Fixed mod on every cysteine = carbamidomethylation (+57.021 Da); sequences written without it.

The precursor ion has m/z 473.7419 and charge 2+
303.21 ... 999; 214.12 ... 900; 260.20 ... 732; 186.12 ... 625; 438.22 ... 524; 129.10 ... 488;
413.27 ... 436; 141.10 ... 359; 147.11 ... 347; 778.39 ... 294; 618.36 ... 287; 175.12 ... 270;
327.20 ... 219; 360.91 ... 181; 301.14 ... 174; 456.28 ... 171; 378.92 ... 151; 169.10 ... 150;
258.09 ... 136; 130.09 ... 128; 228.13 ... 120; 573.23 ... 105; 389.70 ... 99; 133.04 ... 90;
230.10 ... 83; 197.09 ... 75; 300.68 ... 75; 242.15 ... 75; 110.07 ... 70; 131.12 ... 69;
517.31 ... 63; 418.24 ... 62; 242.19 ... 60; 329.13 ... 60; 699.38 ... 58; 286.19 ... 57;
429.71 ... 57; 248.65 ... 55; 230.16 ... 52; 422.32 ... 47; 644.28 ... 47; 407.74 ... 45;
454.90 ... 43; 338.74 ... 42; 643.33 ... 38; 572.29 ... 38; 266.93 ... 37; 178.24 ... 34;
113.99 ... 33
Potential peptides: {"APCTVDKR": "confident, 99%"}
PTMs: only the fixed ones; Chemical formula: C38H67N13O13S; Calculated mass: 945.4702 Da; Intensity explained: 38%; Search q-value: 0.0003; From protein: Complement factor H-like (LOC106598656, A0ABM3EHC4); Taxon: Salmo salar; Measured neutral mass: 945.469 Da
Ion assignments: 303.21 y2, 438.22 y7++, 141.10 a2, 778.39 y6, 618.36 y5, 175.12 y1, 169.10 b2, 573.23 int(PCTVD), 389.70 y6++, 133.04 imm(C(cam)), 300.68 y5-H2O++, 517.31 y4, 418.24 y3, 329.13 b3, 286.19 y2-NH3, 429.71 y7-NH3++

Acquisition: The sample derives from Salmo salar. Recorded for this sample: material: blood serum. Peptides were produced with trypsin as the protease. Acquisition details: instrument Q Exactive, fragmentation HCD.